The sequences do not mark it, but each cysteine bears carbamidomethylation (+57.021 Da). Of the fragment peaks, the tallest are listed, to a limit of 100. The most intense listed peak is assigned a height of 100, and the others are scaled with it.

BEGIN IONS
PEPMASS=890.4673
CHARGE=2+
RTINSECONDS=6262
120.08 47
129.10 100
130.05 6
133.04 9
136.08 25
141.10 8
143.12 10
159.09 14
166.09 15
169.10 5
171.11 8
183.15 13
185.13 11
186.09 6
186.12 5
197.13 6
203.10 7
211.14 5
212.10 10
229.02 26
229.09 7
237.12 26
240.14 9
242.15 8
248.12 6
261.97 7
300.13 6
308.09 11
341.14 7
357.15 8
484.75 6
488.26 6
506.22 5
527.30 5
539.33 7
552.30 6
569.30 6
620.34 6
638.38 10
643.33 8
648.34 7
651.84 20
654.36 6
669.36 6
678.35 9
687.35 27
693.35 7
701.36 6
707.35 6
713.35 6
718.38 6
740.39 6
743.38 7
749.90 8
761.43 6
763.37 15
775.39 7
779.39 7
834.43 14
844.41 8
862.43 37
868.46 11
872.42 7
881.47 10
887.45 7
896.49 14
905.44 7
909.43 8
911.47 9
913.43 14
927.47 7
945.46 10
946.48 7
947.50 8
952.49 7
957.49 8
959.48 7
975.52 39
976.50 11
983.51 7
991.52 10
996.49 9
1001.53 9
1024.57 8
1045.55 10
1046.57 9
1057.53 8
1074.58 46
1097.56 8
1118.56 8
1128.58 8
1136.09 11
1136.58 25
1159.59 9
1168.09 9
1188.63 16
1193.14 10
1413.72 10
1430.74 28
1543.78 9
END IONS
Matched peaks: 166.09 [y1 +F], 237.12 [y2 +A], 648.34 [b6], 763.37 [b7 +D], 862.43 [b8 +V], 975.52 [b9 +L], 488.26 [b9++], 1074.58 [b10 +V], 1188.63 [b11 +N], 651.84 [b12++ +N], 687.35 [b13++ +A], 1430.74 [b14 +G], 1543.78 [b15 +I], 240.14 [b2-H2O], 844.41 [b8-H2O], 957.49 [b9-H2O], 643.33 [b12-NH3++], 678.35 [b13-H2O++], 1413.72 [b14-NH3], 707.35 [b14-NH3++], 620.34 [a6], 834.43 [a8], 881.47 [precursor-H2O++], 242.15 [internal AGI], 357.15 [internal NNAG], 120.08 [imm(F)], 136.08 [imm(Y)]
Best candidate: KEYGGLDVLVNNAGIAF
Confidence: high
PTMs: none; Formula: C81H126N20O25; Theoretical neutral mass: 1778.9203 Da; Precursor mass error: -0.1 ppm; Explained intensity: 40%; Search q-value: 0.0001; Protein match: Carbonyl reductase [NADPH] 1 (CBR1, P16152); Location: 79-95; Neutral mass: 1778.920 Da; Residues the ladder does not order: K1-L6

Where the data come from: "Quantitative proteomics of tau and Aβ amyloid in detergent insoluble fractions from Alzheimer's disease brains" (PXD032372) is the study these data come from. Derived from Homo sapiens. Experimental condition: material: frontal cortex; clinical group: Alzheimer's disease. For digestion, Lys-N was used. Instrument: Orbitrap Eclipse (fragmentation by HCD).